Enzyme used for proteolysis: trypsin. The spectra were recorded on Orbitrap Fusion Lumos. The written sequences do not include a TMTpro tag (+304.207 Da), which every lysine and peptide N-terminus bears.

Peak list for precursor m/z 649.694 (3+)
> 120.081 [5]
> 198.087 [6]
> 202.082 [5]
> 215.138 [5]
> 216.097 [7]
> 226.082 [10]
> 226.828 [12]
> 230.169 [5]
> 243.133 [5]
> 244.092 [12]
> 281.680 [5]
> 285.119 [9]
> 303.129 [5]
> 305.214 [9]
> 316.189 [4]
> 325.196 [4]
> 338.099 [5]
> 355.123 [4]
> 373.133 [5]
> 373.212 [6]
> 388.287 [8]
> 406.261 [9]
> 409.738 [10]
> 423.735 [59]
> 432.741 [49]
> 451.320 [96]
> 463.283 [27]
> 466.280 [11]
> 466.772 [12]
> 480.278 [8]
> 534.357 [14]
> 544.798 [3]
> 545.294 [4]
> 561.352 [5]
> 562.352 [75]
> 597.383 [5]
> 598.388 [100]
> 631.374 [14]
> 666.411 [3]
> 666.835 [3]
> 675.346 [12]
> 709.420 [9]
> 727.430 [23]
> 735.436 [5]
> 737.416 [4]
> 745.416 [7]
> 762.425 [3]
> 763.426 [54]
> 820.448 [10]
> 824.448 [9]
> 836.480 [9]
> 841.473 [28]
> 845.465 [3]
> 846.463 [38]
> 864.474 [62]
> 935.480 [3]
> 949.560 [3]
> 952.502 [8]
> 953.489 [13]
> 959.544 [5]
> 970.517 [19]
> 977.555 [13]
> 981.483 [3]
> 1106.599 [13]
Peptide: TGVSNTLENEFK [near certain]
Formula: C73[13C]14H141N17[15N]4O28 | Calculated mass: 1946.0606 Da | Intensity explained: 74% | Bonds covered: 10 of 11 | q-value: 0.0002
Marked peaks: {"598.388": "y(2)", "451.320": "y(1)", "562.352": "b(3)", "864.474": "b(6)", "763.426": "b(5)", "846.463": "b(6)-H2O", "841.473": "y(4)", "463.283": "b(2)", "727.430": "y(3)", "970.517": "y(5)", "631.374": "b(4)-H2O", "534.357": "a(3)", "953.489": "y(5)-NH3", "1106.599": "b(8)", "977.555": "b(7)", "244.092": "internal EN", "226.082": "internal EN-H2O", "285.119": "internal SNT-H2O", "406.261": "b(1)", "709.420": "y(3)-H2O", "305.214": "whole tag", "824.448": "y(4)-NH3", "836.480": "a(6)", "952.502": "y(5)-H2O", "745.416": "b(5)-H2O", "216.097": "internal NT", "198.087": "internal NT-H2O", "202.082": "internal SN", "120.081": "imm. F", "243.133": "internal LE", "735.436": "a(5)", "303.129": "internal SNT", "373.133": "internal ENE", "959.544": "b(7)-H2O", "215.138": "internal TL", "355.123": "internal ENE-H2O", "949.560": "a(7)"}